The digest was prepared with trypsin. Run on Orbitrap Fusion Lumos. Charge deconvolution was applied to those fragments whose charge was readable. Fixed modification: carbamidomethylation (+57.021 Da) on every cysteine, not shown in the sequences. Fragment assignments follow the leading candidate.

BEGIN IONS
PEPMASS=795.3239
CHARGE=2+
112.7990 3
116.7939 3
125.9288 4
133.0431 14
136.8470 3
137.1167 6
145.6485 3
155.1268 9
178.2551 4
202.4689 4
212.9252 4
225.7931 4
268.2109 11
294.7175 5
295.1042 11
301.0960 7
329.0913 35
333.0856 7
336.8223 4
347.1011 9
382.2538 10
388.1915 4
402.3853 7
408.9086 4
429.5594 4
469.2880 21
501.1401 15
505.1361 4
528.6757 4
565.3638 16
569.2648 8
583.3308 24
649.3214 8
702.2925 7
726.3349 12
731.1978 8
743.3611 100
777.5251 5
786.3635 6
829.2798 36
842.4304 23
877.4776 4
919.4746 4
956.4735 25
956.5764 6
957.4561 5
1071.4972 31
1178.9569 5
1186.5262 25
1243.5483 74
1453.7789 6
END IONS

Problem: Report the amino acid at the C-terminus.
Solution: Lysine [K].

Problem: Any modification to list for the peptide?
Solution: Yes, this peptide has a heavy SILAC label on K14.

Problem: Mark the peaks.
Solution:
| m/z | ion |
|---|---|
| 155.1268 | y1 |
| 268.2109 | y2 |
| 382.2538 | y3 |
| 469.2880 | y4 |
| 583.3308 | y5 |
| 743.3611 | y6 |
| 842.4304 | y7 |
| 956.4735 | y8 |
| 1071.4972 | y9 |
| 1186.5262 | y10 |
| 1243.5483 | y11 |
| 702.2925 | y12^2+ |
| 347.1011 | b3 |
| 137.1167 | y1-H2O |
| 726.3349 | y6-NH3 |
| 329.0913 | b3-H2O |
| 501.1401 | b5-H2O |
| 731.1978 | b7-NH3 |
| 829.2798 | b8-H2O |
| 333.0856 | CGD internal |
| 133.0431 | imm(C(cam)) |

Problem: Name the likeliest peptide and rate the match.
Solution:
#1 EGCGDDNVCNSNLK[Label:13C(6)15N(2)], firm

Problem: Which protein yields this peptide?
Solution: Integrin alpha-6 (ITGA6, P23229), residues 663 to 676.